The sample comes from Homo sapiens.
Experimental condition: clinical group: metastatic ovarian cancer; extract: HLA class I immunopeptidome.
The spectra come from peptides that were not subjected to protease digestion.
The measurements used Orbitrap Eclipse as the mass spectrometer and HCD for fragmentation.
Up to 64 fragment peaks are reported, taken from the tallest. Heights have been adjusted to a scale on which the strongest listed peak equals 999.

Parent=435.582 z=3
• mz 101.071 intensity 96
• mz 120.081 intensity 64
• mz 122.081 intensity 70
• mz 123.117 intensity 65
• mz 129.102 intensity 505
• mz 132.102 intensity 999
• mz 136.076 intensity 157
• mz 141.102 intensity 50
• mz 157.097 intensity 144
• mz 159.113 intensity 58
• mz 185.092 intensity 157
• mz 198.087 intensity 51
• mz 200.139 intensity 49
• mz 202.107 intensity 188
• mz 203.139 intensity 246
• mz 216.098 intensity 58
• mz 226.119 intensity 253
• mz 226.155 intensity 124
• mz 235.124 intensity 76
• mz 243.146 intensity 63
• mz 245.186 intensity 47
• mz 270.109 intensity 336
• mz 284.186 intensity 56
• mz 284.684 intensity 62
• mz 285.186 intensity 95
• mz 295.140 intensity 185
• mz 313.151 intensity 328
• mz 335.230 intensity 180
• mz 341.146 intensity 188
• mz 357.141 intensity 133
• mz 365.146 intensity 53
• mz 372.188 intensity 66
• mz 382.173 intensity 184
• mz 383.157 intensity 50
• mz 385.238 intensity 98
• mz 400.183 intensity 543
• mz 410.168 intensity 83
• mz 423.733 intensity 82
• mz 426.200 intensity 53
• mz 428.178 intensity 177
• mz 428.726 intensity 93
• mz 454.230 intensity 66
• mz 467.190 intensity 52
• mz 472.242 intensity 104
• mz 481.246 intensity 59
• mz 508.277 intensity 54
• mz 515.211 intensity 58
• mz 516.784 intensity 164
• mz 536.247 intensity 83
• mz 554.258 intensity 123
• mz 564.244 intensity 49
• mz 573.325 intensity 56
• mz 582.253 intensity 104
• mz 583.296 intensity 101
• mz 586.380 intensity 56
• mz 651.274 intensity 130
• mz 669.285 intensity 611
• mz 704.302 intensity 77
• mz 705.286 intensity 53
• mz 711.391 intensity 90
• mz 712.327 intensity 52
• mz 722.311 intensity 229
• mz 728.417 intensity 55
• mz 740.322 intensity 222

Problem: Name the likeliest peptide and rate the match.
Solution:
#1 SPRQNKYSVLL - high

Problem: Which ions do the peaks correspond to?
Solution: 132.10 [y1], 185.09 [b2], 136.08 [immonium Y], 157.10 [a2], 472.24 [b8-H2O 2+], 583.30 [b5], 101.07 [immonium Q], 428.73 [b7-H2O 2+], 711.39 [b6], 481.25 [b8 2+], 245.19 [y2]

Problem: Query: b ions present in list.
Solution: b2, b5, b6 and b8.